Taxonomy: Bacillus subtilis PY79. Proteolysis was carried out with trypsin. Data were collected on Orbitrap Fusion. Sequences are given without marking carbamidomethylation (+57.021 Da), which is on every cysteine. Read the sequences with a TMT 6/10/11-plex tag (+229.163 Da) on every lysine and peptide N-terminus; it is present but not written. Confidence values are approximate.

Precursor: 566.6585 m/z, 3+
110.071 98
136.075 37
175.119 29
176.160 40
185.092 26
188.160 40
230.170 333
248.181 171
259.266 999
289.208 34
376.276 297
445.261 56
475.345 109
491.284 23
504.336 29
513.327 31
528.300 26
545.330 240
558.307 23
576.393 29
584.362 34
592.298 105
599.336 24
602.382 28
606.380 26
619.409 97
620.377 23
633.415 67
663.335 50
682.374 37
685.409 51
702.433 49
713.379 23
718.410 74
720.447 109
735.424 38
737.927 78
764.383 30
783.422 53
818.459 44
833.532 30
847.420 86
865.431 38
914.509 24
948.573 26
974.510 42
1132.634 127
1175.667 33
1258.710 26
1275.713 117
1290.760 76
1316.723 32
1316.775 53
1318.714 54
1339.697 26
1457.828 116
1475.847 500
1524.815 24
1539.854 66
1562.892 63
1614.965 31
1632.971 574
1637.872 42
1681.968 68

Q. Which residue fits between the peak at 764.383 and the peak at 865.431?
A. The gap comes to 101.048. The residue that fits is threonine (T), residue mass 101.048.

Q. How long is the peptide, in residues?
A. Residues: 12.

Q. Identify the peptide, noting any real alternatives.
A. NTM(ox)ATTLSGTVK, 90%

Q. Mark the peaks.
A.
intact tag 230.170
y1 376.276
b2 445.261
y2 475.345
b3-CH4SO 528.300
y3 576.393
b3 592.298
b4-CH4SO 599.336
y4 633.415
b4 663.335
y5-H2O 702.433
y5 720.447
b5 764.383
y6 833.532
b6-H2O 847.420
b6 865.431

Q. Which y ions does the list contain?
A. y1, y2, y3, y4, y5 and y6.

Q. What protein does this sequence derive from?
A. Oligopeptidase PepF (pepF, O31605), residues 296 to 307.

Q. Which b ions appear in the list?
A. b2, b3, b4, b5 and b6.

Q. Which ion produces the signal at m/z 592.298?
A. Assignment for m/z 592.298: b3, i.e. the first 3 residues (NTM), charge 1+.